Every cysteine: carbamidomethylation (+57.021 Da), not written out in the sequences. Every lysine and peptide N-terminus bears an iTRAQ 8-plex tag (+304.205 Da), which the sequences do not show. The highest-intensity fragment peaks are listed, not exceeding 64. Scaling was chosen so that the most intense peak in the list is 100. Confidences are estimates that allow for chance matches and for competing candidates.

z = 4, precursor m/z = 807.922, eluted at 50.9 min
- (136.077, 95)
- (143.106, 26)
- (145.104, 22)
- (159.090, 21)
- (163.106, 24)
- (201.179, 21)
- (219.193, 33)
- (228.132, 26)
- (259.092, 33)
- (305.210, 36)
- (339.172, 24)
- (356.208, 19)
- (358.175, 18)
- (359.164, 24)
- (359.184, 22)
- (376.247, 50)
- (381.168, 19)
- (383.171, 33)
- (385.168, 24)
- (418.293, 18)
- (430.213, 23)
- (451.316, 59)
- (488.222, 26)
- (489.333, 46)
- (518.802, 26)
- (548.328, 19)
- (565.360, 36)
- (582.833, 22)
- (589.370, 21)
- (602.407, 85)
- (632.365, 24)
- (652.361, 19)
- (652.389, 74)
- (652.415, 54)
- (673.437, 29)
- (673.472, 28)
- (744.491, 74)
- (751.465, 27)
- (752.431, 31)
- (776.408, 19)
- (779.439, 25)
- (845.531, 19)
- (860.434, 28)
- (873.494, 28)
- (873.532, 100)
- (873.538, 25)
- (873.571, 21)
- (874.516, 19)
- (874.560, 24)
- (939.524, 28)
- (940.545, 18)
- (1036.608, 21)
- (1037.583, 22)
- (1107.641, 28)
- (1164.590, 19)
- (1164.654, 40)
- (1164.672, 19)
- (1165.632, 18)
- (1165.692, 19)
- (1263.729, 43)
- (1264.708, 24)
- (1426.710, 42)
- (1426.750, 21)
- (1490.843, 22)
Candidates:
- ALIAAEYAGVQVQLAPNFEMGVSNK	0.99
Monoisotopic mass: 3227.7474 Da
Explained intensity: 51%
Measured neutral mass: 3227.659 Da
Order taken from the database: Q11-V12, Q13-A15, P16-E19, M20-G21
Ion assignments:
- (136.077, 95) "imm Y"
- (143.106, 26) "none"
- (145.104, 22) "none"
- (159.090, 21) "none"
- (163.106, 24) "none"
- (201.179, 21) "none"
- (219.193, 33) "none"
- (228.132, 26) "VQ internal"
- (259.092, 33) "none"
- (305.210, 36) "whole tag"
- (339.172, 24) "none"
- (356.208, 19) "none"
- (358.175, 18) "GVSN internal"
- (359.164, 24) "none"
- (359.184, 22) "none"
- (376.247, 50) "b1+"
- (381.168, 19) "none"
- (383.171, 33) "none"
- (385.168, 24) "none"
- (418.293, 18) "none"
- (430.213, 23) "APNF internal"
- (451.316, 59) "y1+"
- (488.222, 26) "none"
- (489.333, 46) "b2+"
- (518.802, 26) "none"
- (548.328, 19) "y2-NH3+"
- (565.360, 36) "y2+"
- (582.833, 22) "none"
- (589.370, 21) "none"
- (602.407, 85) "b3+"
- (632.365, 24) "none"
- (652.361, 19) "none"
- (652.389, 74) "y3+"
- (652.415, 54) "none"
- (673.437, 29) "none"
- (673.472, 28) "none"
- (744.491, 74) "b5+"
- (751.465, 27) "y4+"
- (752.431, 31) "none"
- (776.408, 19) "none"
- (779.439, 25) "none"
- (845.531, 19) "a6+"
- (860.434, 28) "none"
- (873.494, 28) "none"
- (873.532, 100) "b6+"
- (873.538, 25) "none"
- (873.571, 21) "none"
- (874.516, 19) "none"
- (874.560, 24) "none"
- (939.524, 28) "y6+"
- (940.545, 18) "none"
- (1036.608, 21) "b7+"
- (1037.583, 22) "none"
- (1107.641, 28) "b8+"
- (1164.590, 19) "none"
- (1164.654, 40) "b9+"
- (1164.672, 19) "none"
- (1165.632, 18) "none"
- (1165.692, 19) "none"
- (1263.729, 43) "b10+"
- (1264.708, 24) "none"
- (1426.710, 42) "y10+"
- (1426.750, 21) "none"
- (1490.843, 22) "b12+"

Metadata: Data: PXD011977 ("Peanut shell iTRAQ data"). Sampled organism(s): Arachis hypogaea. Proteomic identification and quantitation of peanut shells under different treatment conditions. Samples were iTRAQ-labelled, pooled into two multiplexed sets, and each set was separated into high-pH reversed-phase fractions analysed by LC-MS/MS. Experimental condition: run type: fraction series; material: shell; extract: high-pH reversed-phase peptide fraction; itraq channels: mixed treatment conditions. Protease used: trypsin. Source instrument: TripleTOF 5600.